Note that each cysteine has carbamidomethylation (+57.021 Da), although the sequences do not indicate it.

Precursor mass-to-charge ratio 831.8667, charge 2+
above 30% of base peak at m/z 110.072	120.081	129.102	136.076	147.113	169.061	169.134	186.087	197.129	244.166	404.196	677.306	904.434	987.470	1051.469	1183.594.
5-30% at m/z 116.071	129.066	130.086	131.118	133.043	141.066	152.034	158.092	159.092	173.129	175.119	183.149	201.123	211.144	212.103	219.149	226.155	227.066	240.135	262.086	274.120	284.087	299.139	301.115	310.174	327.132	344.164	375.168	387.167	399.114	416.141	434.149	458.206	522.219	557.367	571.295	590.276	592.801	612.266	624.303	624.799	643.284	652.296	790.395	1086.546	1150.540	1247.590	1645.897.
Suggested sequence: GQDDPVM(+15.99)NLSWCPK
ID confidence: secure
Elemental formula: C70H107N19O24S2 | Calculated mass: 1661.7178 Da | Error: +0.6 ppm | Backbone bonds with an ion: 12 of 13 | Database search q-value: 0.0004 | Observed mass: 1661.719 Da | Stretches of unproven order: G1-Q2
Explained peaks:
129.102 y1-H2O
130.086 y1-NH3
133.043 C(cam) immonium
147.113 y1
158.092 a2
159.092 W immonium
169.061 b2-NH3
169.134 internal PV-CO
173.129 internal LS-CO
186.087 b2
197.129 internal PV
201.123 internal LS
226.155 y2-H2O
244.166 y2
262.086 internal M(+15.99)N
274.120 internal SW
284.087 b3-NH3
301.115 b3
344.164 internal PVM(+15.99)
375.168 internal M(+15.99)NL
387.167 y3-NH3
399.114 b4-NH3
404.196 y3
416.141 b4
434.149 internal SWC
458.206 internal PVM(+15.99)N
571.295 internal PVM(+15.99)NL
590.276 y4
612.266 b6
624.303 y10^2+
624.799 y10^2+ isotope
677.306 y5
790.395 y6
904.434 y7
987.470 y8-CH4SO
1051.469 y8
1086.546 y9-CH4SO
1150.540 y9
1183.594 y10-CH4SO
1247.590 y10

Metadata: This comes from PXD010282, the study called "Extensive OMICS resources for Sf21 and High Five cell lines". Species listed for the study: Spodoptera frugiperda and Trichoplusia ni. The sample: strain: Sf21; material: cells; extract: tryptic peptides, high pH reversed-phase prefractionated; method: MaxQuant Andromeda peak list, HCD FTMS. Cleavage enzyme: trypsin. Where isotope peaks gave a fragment's charge, it was converted to its singly charged m/z.